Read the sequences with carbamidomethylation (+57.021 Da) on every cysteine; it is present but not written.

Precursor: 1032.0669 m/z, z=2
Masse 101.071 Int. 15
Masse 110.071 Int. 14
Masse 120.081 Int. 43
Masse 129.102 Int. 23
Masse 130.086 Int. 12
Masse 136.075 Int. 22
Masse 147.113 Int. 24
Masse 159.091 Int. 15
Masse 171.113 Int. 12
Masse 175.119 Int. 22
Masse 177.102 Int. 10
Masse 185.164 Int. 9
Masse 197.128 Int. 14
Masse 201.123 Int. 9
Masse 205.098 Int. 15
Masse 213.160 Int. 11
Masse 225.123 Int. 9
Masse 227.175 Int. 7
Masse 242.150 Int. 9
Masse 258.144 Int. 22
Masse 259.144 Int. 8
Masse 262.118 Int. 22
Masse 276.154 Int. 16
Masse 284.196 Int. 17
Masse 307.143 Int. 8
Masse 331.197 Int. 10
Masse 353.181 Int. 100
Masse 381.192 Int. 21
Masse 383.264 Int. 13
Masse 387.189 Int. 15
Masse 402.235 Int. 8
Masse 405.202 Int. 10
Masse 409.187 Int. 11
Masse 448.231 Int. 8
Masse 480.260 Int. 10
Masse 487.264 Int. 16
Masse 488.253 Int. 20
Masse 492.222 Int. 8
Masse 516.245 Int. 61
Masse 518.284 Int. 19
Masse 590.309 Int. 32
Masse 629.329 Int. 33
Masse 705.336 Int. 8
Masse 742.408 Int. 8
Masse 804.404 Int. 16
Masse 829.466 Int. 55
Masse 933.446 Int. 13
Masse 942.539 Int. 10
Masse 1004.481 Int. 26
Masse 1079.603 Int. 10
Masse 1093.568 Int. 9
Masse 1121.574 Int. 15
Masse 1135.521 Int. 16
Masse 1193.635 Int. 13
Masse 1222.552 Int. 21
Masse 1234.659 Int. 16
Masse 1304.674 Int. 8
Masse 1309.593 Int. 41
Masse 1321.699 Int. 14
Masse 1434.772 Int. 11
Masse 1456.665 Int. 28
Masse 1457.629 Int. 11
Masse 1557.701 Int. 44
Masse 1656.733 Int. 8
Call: [Gln->pyro-Glu]-QLQYLLQNHLPTLLEEK
Confidence: almost certain
Competing matches: none
Calculated monoisotopic mass: 2062.1099 Da
Precursor error: +4.5 ppm
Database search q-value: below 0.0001
Protein's organism: Homo sapiens
Neutral mass: 2062.119 Da
Matched peaks:
  353.181 b3
  516.245 b4
  829.466 y7
  629.329 b5
  147.113 y1
  129.102 y1-H2O
  136.075 imm(Y)
  258.144 y2-H2O
  488.253 a4
  518.284 y4
  1234.659 b10
  276.154 y2
  387.189 y3-H2O
  101.071 imm(Q)
  1121.574 b9
  1321.699 y11
  197.128 a2
  110.071 imm(H)
  1193.635 y10
  130.086 y1-NH3
  1434.772 y12
  1079.603 y9
  405.202 y3
  942.539 y8
  242.150 internal LQ
  225.123 b2
  1304.674 y11-NH3
  742.408 b6
  227.175 internal LL

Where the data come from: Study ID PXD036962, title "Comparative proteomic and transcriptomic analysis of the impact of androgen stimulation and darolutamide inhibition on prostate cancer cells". The sample was taken from Homo sapiens. Androgen-sensitive VCaP prostate cancer cells were stimulated with the synthetic androgen R1881 and treated with the AR antagonist darolutamide, and profiled by label-free proteomics at two time points. The study compares protein responses with transcript responses to androgen stimulation and AR inhibition. Recorded for this sample: strain: VCaP; material: prostate cancer cell line. The sample was digested using trypsin. Peptides were fragmented with HCD and the spectra were recorded on Q Exactive Plus.